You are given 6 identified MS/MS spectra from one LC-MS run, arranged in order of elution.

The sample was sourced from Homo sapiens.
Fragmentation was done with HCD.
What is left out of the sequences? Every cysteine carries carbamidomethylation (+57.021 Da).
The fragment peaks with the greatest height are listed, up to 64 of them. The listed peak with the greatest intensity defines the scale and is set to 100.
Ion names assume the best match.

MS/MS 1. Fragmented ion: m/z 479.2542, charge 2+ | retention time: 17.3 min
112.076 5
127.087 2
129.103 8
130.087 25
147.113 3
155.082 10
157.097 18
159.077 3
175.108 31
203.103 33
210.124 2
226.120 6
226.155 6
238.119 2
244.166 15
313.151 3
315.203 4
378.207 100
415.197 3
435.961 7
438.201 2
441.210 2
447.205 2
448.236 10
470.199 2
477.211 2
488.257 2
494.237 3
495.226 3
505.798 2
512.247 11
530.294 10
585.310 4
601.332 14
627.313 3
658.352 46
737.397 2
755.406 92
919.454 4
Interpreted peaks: 127.087 -> int. PG-CO, 129.103 -> y1-H2O, 130.087 -> y1-NH3, 147.113 -> y1, 155.082 -> int. PG, 159.077 -> int. AS, 175.108 -> a2, 203.103 -> b2, 226.120 -> int. PGA, 226.155 -> y2-H2O, 244.166 -> y2, 313.151 -> int. PGAS, 315.203 -> y3, 378.207 -> y8++, 441.210 -> int. PGASQ, 512.247 -> int. PGASQA, 530.294 -> y5, 601.332 -> y6, 658.352 -> y7, 737.397 -> y8-H2O, 755.406 -> y8
Peptide call: TTPGASQAPK 99%
Residues the ladder does not order: S6-Q7

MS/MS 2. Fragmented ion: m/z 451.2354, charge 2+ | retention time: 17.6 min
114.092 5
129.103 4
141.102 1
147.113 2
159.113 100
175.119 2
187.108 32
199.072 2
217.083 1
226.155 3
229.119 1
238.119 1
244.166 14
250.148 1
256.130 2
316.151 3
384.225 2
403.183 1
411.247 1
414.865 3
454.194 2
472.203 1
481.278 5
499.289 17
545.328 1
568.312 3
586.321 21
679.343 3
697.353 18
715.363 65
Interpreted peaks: 129.103 -> y1-H2O, 147.113 -> y1, 159.113 -> a2, 187.108 -> b2, 199.072 -> int. ES-H2O, 217.083 -> int. ES, 226.155 -> y2-H2O, 229.119 -> int. VE, 238.119 -> int. PGT-H2O, 244.166 -> y2, 250.148 -> y5++, 256.130 -> int. PGT, 316.151 -> b3, 384.225 -> y4-H2O, 403.183 -> b4, 481.278 -> y5-H2O, 499.289 -> y5, 568.312 -> y6-H2O, 586.321 -> y6, 697.353 -> y7-H2O, 715.363 -> y7
Peptide call: SVESPGTPK 99%
Residues the ladder does not order: S1-V2, P5-T7

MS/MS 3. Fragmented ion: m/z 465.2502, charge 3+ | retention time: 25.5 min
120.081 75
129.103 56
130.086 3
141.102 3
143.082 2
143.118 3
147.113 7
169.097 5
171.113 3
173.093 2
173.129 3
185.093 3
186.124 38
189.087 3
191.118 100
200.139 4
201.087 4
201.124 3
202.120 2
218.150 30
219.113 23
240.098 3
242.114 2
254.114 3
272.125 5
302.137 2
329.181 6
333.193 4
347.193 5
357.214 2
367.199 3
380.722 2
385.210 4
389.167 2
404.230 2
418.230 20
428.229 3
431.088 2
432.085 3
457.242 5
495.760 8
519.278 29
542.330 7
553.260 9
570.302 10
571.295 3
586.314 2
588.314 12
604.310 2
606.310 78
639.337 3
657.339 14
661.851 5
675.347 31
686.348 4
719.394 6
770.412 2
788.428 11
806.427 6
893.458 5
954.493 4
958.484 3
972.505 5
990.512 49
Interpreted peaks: 120.081 -> immonium F, 129.103 -> y1-H2O, 130.086 -> y1-NH3, 147.113 -> y1, 173.093 -> int. TA, 185.093 -> int. PS, 186.124 -> int. GK, 189.087 -> int. ST, 191.118 -> a2, 200.139 -> y2-H2O, 201.087 -> int. AE, 201.124 -> y2-NH3, 218.150 -> y2, 219.113 -> b2, 254.114 -> int. PSS-H2O, 272.125 -> int. PSS, 302.137 -> int. TAE, 329.181 -> y3-H2O, 333.193 -> int. FGK, 347.193 -> y3, 385.210 -> int. PSSL, 389.167 -> int. STAE, 404.230 -> b4, 418.230 -> y4, 495.760 -> y10++, 519.278 -> y5, 570.302 -> b6-H2O, 588.314 -> b6, 606.310 -> y6, 657.339 -> b7-H2O, 661.851 -> y13++, 675.347 -> b7, 719.394 -> y7, 788.428 -> b8, 806.427 -> y8, 893.458 -> y9, 972.505 -> y10-H2O, 990.512 -> y10
Peptide call: AFGKPSSLSTAEAK 99%
Residues the ladder does not order: G3-K4

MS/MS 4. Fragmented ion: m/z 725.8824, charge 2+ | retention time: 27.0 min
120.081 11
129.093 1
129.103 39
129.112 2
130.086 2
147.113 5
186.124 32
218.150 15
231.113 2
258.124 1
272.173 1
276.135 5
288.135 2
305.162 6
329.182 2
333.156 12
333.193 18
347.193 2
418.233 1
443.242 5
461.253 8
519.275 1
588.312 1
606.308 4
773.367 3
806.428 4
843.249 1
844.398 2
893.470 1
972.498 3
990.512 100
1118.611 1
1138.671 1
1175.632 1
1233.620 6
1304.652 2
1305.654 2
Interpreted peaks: 120.081 -> immonium F, 129.103 -> y1-H2O, 130.086 -> y1-NH3, 147.113 -> y1, 186.124 -> int. GK, 218.150 -> y2, 258.124 -> b3-H2O, 276.135 -> b3, 305.162 -> a4, 329.182 -> y3-H2O, 333.156 -> b4, 333.193 -> int. FGK, 347.193 -> y3, 418.233 -> y4, 443.242 -> b5-H2O, 461.253 -> b5, 519.275 -> y5, 588.312 -> y12++, 606.308 -> y6, 806.428 -> y8, 893.470 -> y9, 972.498 -> y10-H2O, 990.512 -> y10, 1118.611 -> y11, 1175.632 -> y12, 1233.620 -> b13, 1304.652 -> b14, 1305.654 -> b14 isotope
Peptide call: GAFGKPSSLSTAEAK 99%
Residues the ladder does not order: G1-F3, S8-L9

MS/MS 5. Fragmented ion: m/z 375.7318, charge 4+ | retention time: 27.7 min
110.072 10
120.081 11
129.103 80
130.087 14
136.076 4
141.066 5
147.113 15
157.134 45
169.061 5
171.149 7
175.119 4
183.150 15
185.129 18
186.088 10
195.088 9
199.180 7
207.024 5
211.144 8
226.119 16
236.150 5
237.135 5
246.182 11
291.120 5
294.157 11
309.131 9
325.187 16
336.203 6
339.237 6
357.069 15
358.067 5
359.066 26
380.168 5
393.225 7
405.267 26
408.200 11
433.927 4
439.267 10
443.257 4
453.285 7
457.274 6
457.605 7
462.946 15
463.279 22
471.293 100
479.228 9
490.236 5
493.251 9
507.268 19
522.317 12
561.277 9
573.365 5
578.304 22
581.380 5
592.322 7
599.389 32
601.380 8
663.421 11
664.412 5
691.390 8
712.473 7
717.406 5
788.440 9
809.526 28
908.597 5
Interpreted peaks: 110.072 -> immonium H, 129.103 -> y1-H2O, 130.087 -> y1-NH3, 147.113 -> y1, 157.134 -> a2, 183.150 -> int. PI-CO, 185.129 -> b2, 186.088 -> int. AN, 195.088 -> int. GH, 211.144 -> int. PI, 226.119 -> int. PQ, 236.150 -> y4++, 237.135 -> int. HV, 246.182 -> y2, 294.157 -> int. GHV, 309.131 -> int. NGH, 325.187 -> int. PQV, 336.203 -> int. HVV, 339.237 -> int. PIK, 380.168 -> int. ANGH, 393.225 -> int. GHVV, 405.267 -> y7++, 408.200 -> int. NGHV, 439.267 -> y12+++, 453.285 -> y4-H2O, 462.946 -> y13+++, 463.279 -> y13+++ isotope, 471.293 -> y4, 493.251 -> b5, 592.322 -> b6, 599.389 -> y5, 601.380 -> y11++, 663.421 -> int. PIKPQV, 691.390 -> b7, 712.473 -> y6, 788.440 -> b8, 809.526 -> y7, 908.597 -> y8
Peptide call: LANGHVVPIKPQVK 99%
Residues the ladder does not order: G4-H5, P11-Q12

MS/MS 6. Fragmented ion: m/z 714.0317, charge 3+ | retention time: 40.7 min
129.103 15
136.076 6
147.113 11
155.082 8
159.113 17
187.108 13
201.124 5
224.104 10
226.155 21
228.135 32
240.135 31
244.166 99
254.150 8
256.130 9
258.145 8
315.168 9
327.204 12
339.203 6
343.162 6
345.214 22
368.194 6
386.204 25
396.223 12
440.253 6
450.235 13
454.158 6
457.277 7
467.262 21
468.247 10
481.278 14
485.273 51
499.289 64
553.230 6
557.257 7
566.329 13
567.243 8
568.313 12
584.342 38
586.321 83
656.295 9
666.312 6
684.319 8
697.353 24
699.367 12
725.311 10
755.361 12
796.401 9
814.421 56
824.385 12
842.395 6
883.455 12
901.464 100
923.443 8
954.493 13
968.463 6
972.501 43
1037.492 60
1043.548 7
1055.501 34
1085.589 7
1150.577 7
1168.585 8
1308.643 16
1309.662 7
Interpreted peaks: 129.103 -> y1-H2O, 147.113 -> y1, 155.082 -> int. PG, 159.113 -> int. SV-CO, 187.108 -> int. SV, 201.124 -> int. SL, 226.155 -> y2-H2O, 228.135 -> int. VQ, 240.135 -> b3-H2O, 244.166 -> y2, 256.130 -> int. PGT, 258.145 -> b3, 315.168 -> int. SVQ, 327.204 -> y3-H2O, 343.162 -> int. SPGT, 345.214 -> y3, 368.194 -> b4-H2O, 386.204 -> b4, 457.277 -> a5, 467.262 -> b5-H2O, 468.247 -> b5-NH3, 481.278 -> y5-H2O, 485.273 -> b5, 499.289 -> y5, 566.329 -> b6-H2O, 568.313 -> y6-H2O, 584.342 -> b6, 586.321 -> y6, 697.353 -> y7-H2O, 699.367 -> b7, 883.455 -> y9-H2O, 901.464 -> y9, 954.493 -> y10-H2O, 968.463 -> b10, 972.501 -> y10, 1037.492 -> b11-H2O, 1055.501 -> b11, 1085.589 -> y11, 1150.577 -> b12-H2O, 1168.585 -> b12, 1308.643 -> b14-H2O, 1309.662 -> y14-NH3
Peptide call: ASVQVVDDPGSLASVESPGTPK 99%
Residues the ladder does not order: A1-V3, D8-G10, S14-E16, P18-G19